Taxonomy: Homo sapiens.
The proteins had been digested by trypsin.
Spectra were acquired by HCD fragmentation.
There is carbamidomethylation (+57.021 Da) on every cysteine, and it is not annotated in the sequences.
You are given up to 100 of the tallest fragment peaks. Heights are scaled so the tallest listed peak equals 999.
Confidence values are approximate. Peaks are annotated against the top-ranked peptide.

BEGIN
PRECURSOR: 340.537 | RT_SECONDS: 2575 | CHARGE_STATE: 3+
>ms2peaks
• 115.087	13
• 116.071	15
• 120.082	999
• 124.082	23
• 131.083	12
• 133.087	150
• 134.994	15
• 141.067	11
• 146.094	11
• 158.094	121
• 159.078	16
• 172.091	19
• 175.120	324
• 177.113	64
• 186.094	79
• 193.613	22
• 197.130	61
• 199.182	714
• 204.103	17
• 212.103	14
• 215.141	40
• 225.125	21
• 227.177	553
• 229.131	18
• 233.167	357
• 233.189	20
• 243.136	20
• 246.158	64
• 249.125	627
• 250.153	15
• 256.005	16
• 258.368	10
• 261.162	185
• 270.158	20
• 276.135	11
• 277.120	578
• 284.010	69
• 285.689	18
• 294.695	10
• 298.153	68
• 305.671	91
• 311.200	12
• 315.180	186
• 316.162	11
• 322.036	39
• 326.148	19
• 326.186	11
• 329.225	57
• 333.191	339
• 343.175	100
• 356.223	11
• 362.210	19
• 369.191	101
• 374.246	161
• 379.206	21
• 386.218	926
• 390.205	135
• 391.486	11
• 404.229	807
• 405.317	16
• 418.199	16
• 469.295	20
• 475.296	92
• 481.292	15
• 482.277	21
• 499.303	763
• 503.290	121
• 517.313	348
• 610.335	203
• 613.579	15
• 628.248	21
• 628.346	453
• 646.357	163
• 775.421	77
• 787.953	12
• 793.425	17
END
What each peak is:
m/z 175.120: y1 +R
m/z 246.158: y2 +A
m/z 333.191: y3 +S
m/z 404.229: y4 +A
m/z 517.313: y5 +I
m/z 646.357: y6 +E
m/z 793.425: y7 +F
m/z 227.177: b2 +LL
m/z 374.246: b3 +F
m/z 503.290: b4 +E
m/z 158.094: y1-NH3
m/z 229.131: y2-NH3
m/z 315.180: y3-H2O
m/z 316.162: y3-NH3
m/z 386.218: y4-H2O
m/z 193.613: y4-H2O++
m/z 499.303: y5-H2O
m/z 250.153: y5-H2O++
m/z 628.346: y6-H2O
m/z 775.421: y7-H2O
m/z 199.182: a2
m/z 475.296: a4
m/z 131.083: int. AS-CO
m/z 141.067: int. AS-H2O
m/z 159.078: int. AS
m/z 215.141: int. EI-CO
m/z 225.125: int. EI-H2O
m/z 233.167: int. LF-CO
m/z 243.136: int. EI
m/z 249.125: int. FE-CO
m/z 261.162: int. LF
m/z 277.120: int. FE
m/z 390.205: int. LFE
m/z 120.082: immonium F
Peptide: LLFEIASAR - 99%
Modifications: none; Chemical formula: C47H78N12O13; Theoretical neutral mass: 1018.5811 Da; Share of listed intensity explained: 86%; Protein: Sorting nexin-20 (SNX20, Q7Z614); Residues: 76-84